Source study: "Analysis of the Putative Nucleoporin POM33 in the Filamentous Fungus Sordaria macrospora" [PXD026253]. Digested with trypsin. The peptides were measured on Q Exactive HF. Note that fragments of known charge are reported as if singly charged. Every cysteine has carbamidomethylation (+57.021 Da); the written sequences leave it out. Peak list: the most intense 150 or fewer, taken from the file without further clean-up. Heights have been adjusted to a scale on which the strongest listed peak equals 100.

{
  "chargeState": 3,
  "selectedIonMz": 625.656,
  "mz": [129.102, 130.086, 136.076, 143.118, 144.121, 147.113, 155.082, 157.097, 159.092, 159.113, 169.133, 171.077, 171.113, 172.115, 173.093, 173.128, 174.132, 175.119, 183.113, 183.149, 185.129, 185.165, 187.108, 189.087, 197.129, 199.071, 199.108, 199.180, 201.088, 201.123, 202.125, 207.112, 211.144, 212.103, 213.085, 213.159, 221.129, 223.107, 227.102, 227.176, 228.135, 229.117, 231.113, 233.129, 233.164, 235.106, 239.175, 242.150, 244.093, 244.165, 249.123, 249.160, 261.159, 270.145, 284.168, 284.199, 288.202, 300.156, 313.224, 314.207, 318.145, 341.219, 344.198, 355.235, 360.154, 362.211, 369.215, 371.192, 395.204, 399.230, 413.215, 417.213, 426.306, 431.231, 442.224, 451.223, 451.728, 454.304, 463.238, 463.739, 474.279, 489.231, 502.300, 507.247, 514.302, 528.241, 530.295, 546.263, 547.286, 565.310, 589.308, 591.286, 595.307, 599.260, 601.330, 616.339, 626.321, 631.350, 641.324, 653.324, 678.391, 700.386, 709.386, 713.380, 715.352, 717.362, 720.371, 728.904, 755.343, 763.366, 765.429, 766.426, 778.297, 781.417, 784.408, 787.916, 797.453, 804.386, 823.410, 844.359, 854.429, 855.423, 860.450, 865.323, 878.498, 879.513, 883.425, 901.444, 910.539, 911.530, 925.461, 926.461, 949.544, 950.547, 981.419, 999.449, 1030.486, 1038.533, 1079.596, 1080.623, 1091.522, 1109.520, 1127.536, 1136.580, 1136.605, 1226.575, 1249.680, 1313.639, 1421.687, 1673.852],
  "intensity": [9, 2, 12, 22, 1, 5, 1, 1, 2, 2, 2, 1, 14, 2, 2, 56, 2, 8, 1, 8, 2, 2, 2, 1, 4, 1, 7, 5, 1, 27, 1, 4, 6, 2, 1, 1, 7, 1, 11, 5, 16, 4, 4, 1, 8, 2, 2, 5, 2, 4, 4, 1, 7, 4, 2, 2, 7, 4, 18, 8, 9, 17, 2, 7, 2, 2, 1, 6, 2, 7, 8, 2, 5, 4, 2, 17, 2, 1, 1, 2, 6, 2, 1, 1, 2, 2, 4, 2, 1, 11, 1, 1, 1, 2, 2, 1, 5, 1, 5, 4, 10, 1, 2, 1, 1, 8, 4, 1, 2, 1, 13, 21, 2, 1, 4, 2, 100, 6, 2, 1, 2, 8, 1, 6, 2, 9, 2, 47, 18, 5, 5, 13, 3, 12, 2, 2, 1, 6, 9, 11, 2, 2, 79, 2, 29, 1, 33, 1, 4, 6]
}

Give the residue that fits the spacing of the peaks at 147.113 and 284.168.
Peak-to-peak difference 137.055; matches histidine (H), residue mass 137.059.

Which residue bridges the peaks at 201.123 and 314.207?
Here the gap is 113.084, a match for leucine or isoleucine (L/I) with its residue mass of 113.084.

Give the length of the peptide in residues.
A total of 16 residues.

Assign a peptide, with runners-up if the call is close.
TVLFTSVPEPYLDEHK (99%)

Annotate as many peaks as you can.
{"129.102": "y1-H2O", "130.086": "y1-NH3", "136.076": "Imm-Y", "147.113": "y1", "173.128": "a2", "174.132": "a2 13C", "183.113": "b2-H2O", "201.123": "b2", "202.125": "b2 13C", "207.112": "y3++", "284.168": "y2", "314.207": "b3", "395.204": "y3-H2O", "413.215": "y3", "442.224": "y7-H2O++", "451.223": "y7++", "451.728": "y7++ 13C", "489.231": "internal-PYLD", "528.241": "y4", "631.350": "b6-H2O", "641.324": "y5", "804.386": "y6", "883.425": "y7-H2O", "901.444": "y7", "1030.486": "y8", "1109.520": "y9-H2O", "1127.536": "y9", "1313.639": "y11"}

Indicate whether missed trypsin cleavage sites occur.
None present.

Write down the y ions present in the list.
y1, y2, y3, y4, y5, y6, y7, y8, y9 and y11.

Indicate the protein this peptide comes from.
DUF221 domain-containing protein (SMACR_00750, A0A8S8ZVC6), residues 199 to 214.